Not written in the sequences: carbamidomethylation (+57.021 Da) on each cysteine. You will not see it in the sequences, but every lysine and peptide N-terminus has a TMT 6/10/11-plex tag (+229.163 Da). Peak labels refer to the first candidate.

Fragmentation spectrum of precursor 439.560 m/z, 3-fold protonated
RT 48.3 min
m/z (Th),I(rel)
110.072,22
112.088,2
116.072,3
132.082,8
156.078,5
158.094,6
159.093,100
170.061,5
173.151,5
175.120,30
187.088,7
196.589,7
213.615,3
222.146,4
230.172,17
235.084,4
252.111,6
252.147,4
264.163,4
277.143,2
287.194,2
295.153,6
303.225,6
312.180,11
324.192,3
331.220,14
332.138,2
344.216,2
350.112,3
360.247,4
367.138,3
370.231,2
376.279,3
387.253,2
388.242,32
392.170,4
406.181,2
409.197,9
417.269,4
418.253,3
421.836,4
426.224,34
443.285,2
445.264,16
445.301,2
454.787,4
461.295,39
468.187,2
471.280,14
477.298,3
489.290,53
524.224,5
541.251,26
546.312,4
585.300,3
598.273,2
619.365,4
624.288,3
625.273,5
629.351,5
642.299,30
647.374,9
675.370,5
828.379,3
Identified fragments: 175.120 y1+ +R | 312.180 y2+ +H | 426.224 y3+ +N | 213.615 y3++ | 541.251 y4+ +D | 642.299 y5+ +T | 828.379 y6+ +W | 331.220 b1+ +T | 388.242 b2+ +G | 489.290 b3+ +T | 675.370 b4+ +W | 158.094 y1-NH3+ | 295.153 y2-NH3+ | 409.197 y3-NH3+ | 524.224 y4-NH3+ | 624.288 y5-H2O+ | 625.273 y5-NH3+ | 406.181 y6-NH3++ | 370.231 b2-H2O+ | 471.280 b3-H2O+ | 303.225 a1+ | 360.247 a2+ | 461.295 a3+ | 647.374 a4+ | 252.111 internal-NH | 367.138 internal-DNH | 468.187 internal-TDNH | 110.072 imm(H) | 112.088 imm(R-NH3) | 159.093 imm(W) | 230.172 intact tag
Hits:
1. TGTWTDNHR: 99%
Mods: only the fixed ones
Termini: one end was not made by the enzyme

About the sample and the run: This sample is of Desulfitobacterium hafniense DCB-2 origin. Conditions of this sample: strain: DCB-2; material: cells; extract: OFF-Gel peptide fraction; fraction: 10. The digestion used trypsin. Fragmentation was carried out by HCD, with Orbitrap Fusion Lumos as the instrument.